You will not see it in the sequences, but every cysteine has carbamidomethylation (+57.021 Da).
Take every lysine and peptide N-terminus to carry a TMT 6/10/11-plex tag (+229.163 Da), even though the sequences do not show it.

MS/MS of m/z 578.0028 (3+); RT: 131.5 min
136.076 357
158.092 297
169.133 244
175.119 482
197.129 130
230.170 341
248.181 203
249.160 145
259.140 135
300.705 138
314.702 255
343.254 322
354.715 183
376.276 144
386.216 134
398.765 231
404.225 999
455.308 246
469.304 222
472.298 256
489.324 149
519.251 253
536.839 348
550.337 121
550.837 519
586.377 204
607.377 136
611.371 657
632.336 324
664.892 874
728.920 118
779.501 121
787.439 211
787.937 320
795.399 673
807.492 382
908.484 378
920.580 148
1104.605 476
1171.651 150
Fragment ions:
136.076 imm(Y)
158.092 y1-NH3
169.133 internal PV-CO
175.119 y1
197.129 internal PV
230.170 whole tag
259.140 y2-NH3
314.702 b3++
343.254 b1
354.715 b4-NH3++
386.216 y3-H2O
404.225 y3
469.304 b6++
472.298 b2
519.251 y4
550.837 b7++
607.377 b8++
611.371 b3-NH3
632.336 y5
664.892 b9++
728.920 b10++
795.399 y6
807.492 b5-NH3
908.484 y7
920.580 b6-NH3
1104.605 y9
First choice: LERPVIYIDQTR
Confidence: firm
Modified residues: only the fixed ones
Chemical formula: C75[13C]4H131N20[15N]O22
Monoisotopic mass: 1730.9882 Da
Organism: Homo sapiens
Order taken from the database: P4-V5

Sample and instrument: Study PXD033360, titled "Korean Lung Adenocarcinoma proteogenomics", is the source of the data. Sample from Homo sapiens. Proteins were cut into peptides with trypsin. The instrument was Q Exactive, and the fragmentation method was HCD.